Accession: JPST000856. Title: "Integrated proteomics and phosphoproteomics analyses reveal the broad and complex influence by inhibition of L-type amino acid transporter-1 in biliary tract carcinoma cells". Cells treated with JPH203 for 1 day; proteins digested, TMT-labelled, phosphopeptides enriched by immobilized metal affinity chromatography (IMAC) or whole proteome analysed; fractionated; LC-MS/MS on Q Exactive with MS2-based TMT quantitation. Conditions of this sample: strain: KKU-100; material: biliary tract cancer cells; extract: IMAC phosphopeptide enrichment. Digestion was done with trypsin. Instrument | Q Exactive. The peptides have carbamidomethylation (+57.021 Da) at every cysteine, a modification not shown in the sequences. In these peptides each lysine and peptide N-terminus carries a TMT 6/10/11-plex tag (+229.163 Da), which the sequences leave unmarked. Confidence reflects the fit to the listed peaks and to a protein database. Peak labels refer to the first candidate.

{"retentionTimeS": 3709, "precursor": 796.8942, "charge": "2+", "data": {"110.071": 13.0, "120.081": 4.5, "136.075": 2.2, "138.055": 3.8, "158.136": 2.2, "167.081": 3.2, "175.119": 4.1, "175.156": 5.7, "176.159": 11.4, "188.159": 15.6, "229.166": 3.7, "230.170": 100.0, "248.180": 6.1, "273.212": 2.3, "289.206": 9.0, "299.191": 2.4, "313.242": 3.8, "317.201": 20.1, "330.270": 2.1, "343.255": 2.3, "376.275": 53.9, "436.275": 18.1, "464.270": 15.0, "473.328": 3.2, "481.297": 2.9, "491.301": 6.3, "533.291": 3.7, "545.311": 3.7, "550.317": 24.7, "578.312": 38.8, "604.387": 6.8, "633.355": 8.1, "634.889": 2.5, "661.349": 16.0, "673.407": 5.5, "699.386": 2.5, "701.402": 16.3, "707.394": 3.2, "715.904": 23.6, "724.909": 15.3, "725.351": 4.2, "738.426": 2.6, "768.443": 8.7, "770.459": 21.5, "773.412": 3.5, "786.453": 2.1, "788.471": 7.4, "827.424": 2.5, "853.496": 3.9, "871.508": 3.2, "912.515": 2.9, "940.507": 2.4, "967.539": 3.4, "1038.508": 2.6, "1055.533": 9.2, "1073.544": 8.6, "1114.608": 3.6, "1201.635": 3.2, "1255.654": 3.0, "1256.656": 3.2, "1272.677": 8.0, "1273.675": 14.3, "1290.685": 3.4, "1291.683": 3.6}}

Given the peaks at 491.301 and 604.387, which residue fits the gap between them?
The observed gap, 113.086, agrees with the residue mass of leucine or isoleucine (L/I), 113.084.

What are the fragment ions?
y1 376.275 | y2 491.301 | y3 604.387 | b1 317.201 | b2 464.270 | b3 578.312 | b4 725.351 | y4-H3PO4 673.407 | y5-H3PO4 770.459 | b4-CH4SO 661.349 | a1 289.206 | a2 436.275 | a3 550.317 | immonium F 120.081 | cleaved tag 230.170

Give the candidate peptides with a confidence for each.
SFNM[+15.9949]PS[+79.9663]LDK (prob. 99%)